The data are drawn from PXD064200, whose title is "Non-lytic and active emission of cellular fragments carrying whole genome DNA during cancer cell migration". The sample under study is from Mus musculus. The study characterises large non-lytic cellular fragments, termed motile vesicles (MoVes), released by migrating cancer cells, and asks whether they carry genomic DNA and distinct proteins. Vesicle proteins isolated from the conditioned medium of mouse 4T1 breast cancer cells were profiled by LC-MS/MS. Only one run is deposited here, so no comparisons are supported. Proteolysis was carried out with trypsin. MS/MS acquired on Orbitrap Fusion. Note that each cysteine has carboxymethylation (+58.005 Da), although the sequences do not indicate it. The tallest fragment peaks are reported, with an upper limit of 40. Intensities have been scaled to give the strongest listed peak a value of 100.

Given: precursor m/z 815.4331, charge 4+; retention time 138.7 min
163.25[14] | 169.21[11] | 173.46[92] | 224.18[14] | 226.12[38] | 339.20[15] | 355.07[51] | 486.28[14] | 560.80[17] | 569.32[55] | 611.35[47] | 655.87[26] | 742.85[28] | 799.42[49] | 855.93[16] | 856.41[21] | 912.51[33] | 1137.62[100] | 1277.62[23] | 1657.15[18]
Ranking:
  CAATNAAGTTQSHVLLLVQALPQISTPPEIR [tentative, 60%]
Precursor neutral mass: 3257.703 Da
Peaks accounted for:
163.25[14] ? | 169.21[11] ? | 173.46[92] ? | 224.18[14] ? | 226.12[38] internal PQ | 339.20[15] internal LPQ | 355.07[51] ? | 486.28[14] ? | 560.80[17] y10-NH3++ | 569.32[55] y10++ | 611.35[47] y5 | 655.87[26] ? | 742.85[28] b15++ | 799.42[49] y7 | 855.93[16] b17++ | 856.41[21] ? | 912.51[33] y8 | 1137.62[100] y10 | 1277.62[23] ? | 1657.15[18] ?